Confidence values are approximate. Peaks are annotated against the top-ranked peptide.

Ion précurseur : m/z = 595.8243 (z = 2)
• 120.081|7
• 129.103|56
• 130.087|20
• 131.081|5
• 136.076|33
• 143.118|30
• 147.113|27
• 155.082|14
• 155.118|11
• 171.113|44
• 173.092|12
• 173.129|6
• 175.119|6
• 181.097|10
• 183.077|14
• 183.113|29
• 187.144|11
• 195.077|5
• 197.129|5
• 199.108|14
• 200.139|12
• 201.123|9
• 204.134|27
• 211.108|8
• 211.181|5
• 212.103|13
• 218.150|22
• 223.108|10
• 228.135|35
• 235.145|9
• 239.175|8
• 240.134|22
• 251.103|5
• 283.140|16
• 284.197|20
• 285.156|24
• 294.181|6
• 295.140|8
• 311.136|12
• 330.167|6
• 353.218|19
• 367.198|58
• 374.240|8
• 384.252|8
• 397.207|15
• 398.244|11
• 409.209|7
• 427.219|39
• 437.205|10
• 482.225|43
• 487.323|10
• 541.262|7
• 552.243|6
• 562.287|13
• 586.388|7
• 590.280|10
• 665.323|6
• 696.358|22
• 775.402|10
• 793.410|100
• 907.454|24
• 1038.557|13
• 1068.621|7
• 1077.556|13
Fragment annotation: y1 at 147.113, y2 at 204.134, y3 at 367.198, y4 at 482.225, y6 at 696.358, y7 at 793.410, y7²⁺ at 397.207, y8 at 907.454, y10 at 1077.556, b2 at 171.113, b3 at 284.197, b4 at 398.244, y1-H2O at 129.103, y1-NH3 at 130.087, y7-H2O at 775.402, a2 at 143.118, PT-H2O internal at 181.097, PT internal at 199.108, LN-CO internal at 200.139, NP internal at 212.103, LN internal at 228.135, GLN internal at 285.156, TID internal at 330.167, PTID internal at 427.219, PTIDY internal at 590.280, immonium Y at 136.076
Interpretation: LGLNPTIDYGK
Est. probability: 99%
Modifications: none
Chemical formula: C54H87N13O17
Monoisotopic mass: 1189.6343 Da
Error: -0.2 ppm
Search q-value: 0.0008
Stretches of unproven order: T6-I7

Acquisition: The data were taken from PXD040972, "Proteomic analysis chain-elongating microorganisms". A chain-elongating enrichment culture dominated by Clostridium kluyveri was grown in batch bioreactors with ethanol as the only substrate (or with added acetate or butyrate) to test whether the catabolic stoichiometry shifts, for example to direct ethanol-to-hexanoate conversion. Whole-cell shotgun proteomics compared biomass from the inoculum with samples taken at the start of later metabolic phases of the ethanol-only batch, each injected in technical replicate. Experimental condition: organism: Clostridium kluyveri-dominated enrichment culture; material: cell pellet; medium: mineral medium. Digested with trypsin. For these measurements the instrument was Q Exactive and fragmentation was done by HCD.